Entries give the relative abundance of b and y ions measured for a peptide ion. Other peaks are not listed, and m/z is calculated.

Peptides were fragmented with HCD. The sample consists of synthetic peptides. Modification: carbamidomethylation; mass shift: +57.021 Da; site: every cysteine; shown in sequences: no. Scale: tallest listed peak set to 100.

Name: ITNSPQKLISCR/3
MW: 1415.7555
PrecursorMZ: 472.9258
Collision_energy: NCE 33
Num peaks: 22
175.1190 12 y(1)
215.1390 28 b(2)
335.1496 5 y(2)
385.2138 1 b(7)²⁺
388.7260 5 y(6)²⁺
416.2140 3 b(4)
422.1816 56 y(3)
452.7553 3 y(7)²⁺
501.2817 80 y(8)²⁺
535.2657 53 y(4)
544.7977 40 y(9)²⁺
601.8192 35 y(10)²⁺
621.8292 1 b(11)²⁺
641.3253 2 b(6)
648.3497 55 y(5)
652.3430 100 y(11)²⁺
769.4203 5 b(7)
776.4447 33 y(6)
882.5043 7 b(8)
904.5033 10 y(7)
1001.5561 27 y(8)
1088.5881 5 y(9)

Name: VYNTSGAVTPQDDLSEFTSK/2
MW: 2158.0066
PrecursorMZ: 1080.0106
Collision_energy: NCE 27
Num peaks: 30
147.1128 1 y(1)
234.1448 5 y(2)
263.1390 9 b(2)
335.1925 9 y(3)
377.1819 9 b(3)
478.2296 10 b(4)
482.2609 9 y(4)
565.2617 3 b(5)
611.3035 5 y(5)
622.2831 3 b(6)
633.7961 2 y(11)²⁺
684.3199 2 y(12)²⁺
693.3203 16 b(7)
698.3356 11 y(6)
792.3887 15 b(8)
811.4196 5 y(7)
841.3994 1 y(16)²⁺
891.9232 1 y(17)²⁺
893.4363 13 b(9)
926.4465 6 y(8)
948.9447 2 y(18)²⁺
1041.4735 6 y(9)
1169.5321 2 y(10)
1266.5848 100 y(11)
1367.6326 75 y(12)
1466.7009 26 y(13)
1537.7380 6 y(14)
1594.7595 15 y(15)
1681.7915 9 y(16)
1782.8392 3 y(17)

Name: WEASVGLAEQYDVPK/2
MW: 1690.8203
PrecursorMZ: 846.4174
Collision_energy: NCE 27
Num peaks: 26
147.1128 5 y(1)
244.1656 61 y(2)
316.1292 56 b(2)
343.2340 11 y(3)
387.1663 27 b(3)
458.2609 7 y(4)
474.1983 10 b(4)
573.2667 5 b(5)
621.3243 9 y(5)
630.2882 3 b(6)
688.8564 1 y(13)²⁺
743.3723 3 b(7)
749.3828 9 y(6)
814.4094 2 b(8)
878.4254 22 y(7)
943.4520 1 b(9)
949.4625 41 y(8)
1062.5466 17 y(9)
1071.5105 1 b(10)
1119.5681 100 y(10)
1218.6365 23 y(11)
1305.6685 28 y(12)
1349.6008 4 b(12)
1376.7056 46 y(13)
1448.6692 3 b(13)
1505.7482 7 y(14)

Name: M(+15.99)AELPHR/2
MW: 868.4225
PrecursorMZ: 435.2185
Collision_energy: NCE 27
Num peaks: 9
175.1190 24 y(1)
219.0798 46 b(2)
312.1779 4 y(2)
348.1224 38 b(3)
409.2306 100 y(3)
461.2065 5 b(4)
522.3147 41 y(4)
651.3573 58 y(5)
722.3944 28 y(6)

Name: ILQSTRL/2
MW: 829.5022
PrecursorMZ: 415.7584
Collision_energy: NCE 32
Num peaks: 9
132.1019 2 y(1)
227.1754 8 b(2)
288.2030 2 y(2)
302.6743 1 y(5)²⁺
359.2163 1 y(6)²⁺
389.2507 4 y(3)
476.2827 37 y(4)
604.3413 100 y(5)
717.4254 34 y(6)

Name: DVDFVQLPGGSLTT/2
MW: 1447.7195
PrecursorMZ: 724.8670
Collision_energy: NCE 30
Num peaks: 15
120.0655 23 y(1)
221.1132 100 y(2)
334.1973 2 y(3)
421.2293 2 y(4)
535.2722 2 y(6)
632.3250 47 y(7)
704.3250 53 b(6)
745.4091 8 y(8)
817.4091 80 b(7)
914.4618 5 b(8)
971.4833 11 b(9)
1028.5048 21 b(10)
1115.5367 82 b(11)
1228.6208 87 b(12)
1329.6685 4 b(13)

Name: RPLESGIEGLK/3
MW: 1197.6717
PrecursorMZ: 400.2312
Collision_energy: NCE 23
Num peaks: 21
147.1128 30 y(1)
248.6475 11 b(4)²⁺
254.1611 53 b(2)
260.1969 11 y(2)
280.1761 10 y(5)²⁺
292.1635 7 b(5)²⁺
308.6869 4 y(6)²⁺
317.2183 32 y(3)
320.6743 6 b(6)²⁺
352.2029 28 y(7)²⁺
367.2452 78 b(3)
446.2609 100 y(4)
496.2878 64 b(4)
559.3450 25 y(5)
583.3198 8 b(5)
616.3665 57 y(6)
640.3413 61 b(6)
703.3985 82 y(7)
753.4254 9 b(7)
832.4411 3 y(8)
939.4894 2 b(9)

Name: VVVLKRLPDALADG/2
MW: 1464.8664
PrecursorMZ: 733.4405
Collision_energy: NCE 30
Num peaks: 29
191.0663 11 y(2)
199.1441 96 b(2)
262.1034 12 y(3)
298.2125 52 b(3)
375.1874 5 y(4)
411.2966 7 b(4)
446.2245 7 y(5)
510.8318 18 b(9)²⁺
528.2958 2 y(10)²⁺
546.3504 19 b(10)²⁺
584.8379 11 y(11)²⁺
602.8925 34 b(11)²⁺
634.3721 37 y(12)²⁺
638.4110 32 b(12)²⁺
658.3043 17 y(7)
683.9062 15 y(13)²⁺
695.4927 14 b(6)
695.9245 100 b(13)²⁺
771.3883 6 y(8)
808.5767 22 b(7)
905.6295 3 b(8)
927.4894 21 y(9)
1020.6564 15 b(9)
1055.5844 26 y(10)
1091.6935 13 b(10)
1168.6685 31 y(11)
1204.7776 12 b(11)
1267.7368 28 y(12)
1275.8147 4 b(12)

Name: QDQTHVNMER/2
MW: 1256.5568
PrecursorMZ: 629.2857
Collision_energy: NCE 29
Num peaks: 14
175.1190 48 y(1)
244.0928 20 b(2)
304.1616 12 y(2)
372.1514 12 b(3)
393.1898 44 y(6)²⁺
435.2020 8 y(3)
443.7136 24 y(7)²⁺
507.7429 28 y(8)²⁺
549.2449 100 y(4)
565.2564 68 y(9)²⁺
648.3134 96 y(5)
785.3723 88 y(6)
886.4200 64 y(7)
1014.4785 32 y(8)

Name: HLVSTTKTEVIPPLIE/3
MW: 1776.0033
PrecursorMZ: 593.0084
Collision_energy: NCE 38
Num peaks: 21
148.0604 77 y(1)
251.1503 100 b(2)
261.1445 47 y(2)
350.2187 26 b(3)
437.2507 5 b(4)
471.2813 5 y(4)
499.2693 14 b(9)²⁺
538.2984 6 b(5)
548.8035 42 b(10)²⁺
568.3341 18 y(5)
605.3455 52 b(11)²⁺
639.3461 10 b(6)
653.8719 9 b(12)²⁺
702.3983 19 b(13)²⁺
758.9403 7 b(14)²⁺
767.4410 7 b(7)
815.4824 3 b(15)²⁺
868.4887 4 b(8)
997.5313 9 b(9)
1096.5997 12 b(10)
1209.6837 16 b(11)

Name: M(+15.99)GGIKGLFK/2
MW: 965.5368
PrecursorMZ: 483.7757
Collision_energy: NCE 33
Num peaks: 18
147.1128 100 y(1)
205.0641 34 b(2)
262.0856 25 b(3)
294.1812 60 y(2)
296.6945 4 y(5)²⁺
353.2365 2 y(6)²⁺
375.1697 11 b(4)
381.7473 12 y(7)²⁺
407.2653 8 y(3)
410.2580 26 y(8)²⁺
464.2867 71 y(4)
503.2646 3 b(5)
560.2861 9 b(6)
592.3817 44 y(5)
673.3702 29 b(7)
705.4658 11 y(6)
762.4872 23 y(7)
819.5087 33 y(8)